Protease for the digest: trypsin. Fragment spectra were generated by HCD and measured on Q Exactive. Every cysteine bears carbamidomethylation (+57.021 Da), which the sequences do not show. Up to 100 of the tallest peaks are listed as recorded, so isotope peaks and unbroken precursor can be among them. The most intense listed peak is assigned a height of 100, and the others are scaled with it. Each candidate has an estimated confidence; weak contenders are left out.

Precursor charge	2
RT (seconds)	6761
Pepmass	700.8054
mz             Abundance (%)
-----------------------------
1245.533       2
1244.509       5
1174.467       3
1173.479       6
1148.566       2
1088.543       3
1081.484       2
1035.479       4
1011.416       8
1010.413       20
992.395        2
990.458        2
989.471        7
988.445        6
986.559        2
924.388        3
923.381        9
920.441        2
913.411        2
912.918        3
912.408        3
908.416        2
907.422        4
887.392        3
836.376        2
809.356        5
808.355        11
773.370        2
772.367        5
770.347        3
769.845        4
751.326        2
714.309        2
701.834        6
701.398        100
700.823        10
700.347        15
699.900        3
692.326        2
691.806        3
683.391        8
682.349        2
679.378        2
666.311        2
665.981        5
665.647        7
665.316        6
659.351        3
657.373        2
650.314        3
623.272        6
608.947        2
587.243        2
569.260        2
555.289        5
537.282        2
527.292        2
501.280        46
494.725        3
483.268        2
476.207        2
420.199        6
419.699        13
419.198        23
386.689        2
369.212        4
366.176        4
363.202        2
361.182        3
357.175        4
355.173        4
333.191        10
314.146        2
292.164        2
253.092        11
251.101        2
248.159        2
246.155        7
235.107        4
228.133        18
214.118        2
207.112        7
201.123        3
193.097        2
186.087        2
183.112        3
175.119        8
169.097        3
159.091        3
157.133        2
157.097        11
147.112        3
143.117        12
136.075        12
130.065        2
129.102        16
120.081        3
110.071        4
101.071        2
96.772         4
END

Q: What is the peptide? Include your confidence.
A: GVAYSDGQFDDAR
Conf.: 99%

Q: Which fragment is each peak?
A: Imm-Q (101.071), Imm-F (120.081), a2 (129.102), Imm-Y (136.075), b2 (157.097), y1 (175.119), b3 (228.133), y2 (246.155), y3 (361.182), y4 (476.207), y10²⁺ (587.243), y5 (623.272), parent-H2O²⁺ (691.806), y6 (751.326), y7 (808.355), y7 isotope (809.356), y8 (923.381), y8 isotope (924.388), y9-H2O (992.395), y9 (1010.413), y9 isotope (1011.416), y10 (1173.479), y11 (1244.509)

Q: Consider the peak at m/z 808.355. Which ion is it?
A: The signal at m/z 808.355 is annotated y7: the last 7 residues (GQFDDAR), charge 1+.

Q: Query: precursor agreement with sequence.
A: With a calculated m/z of 700.8075, the error comes to -3.0 ppm.

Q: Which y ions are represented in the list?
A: y1, y2, y3, y4, y5, y6, y7, y8, y9, y10 and y11.

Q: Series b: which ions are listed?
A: b2 and b3.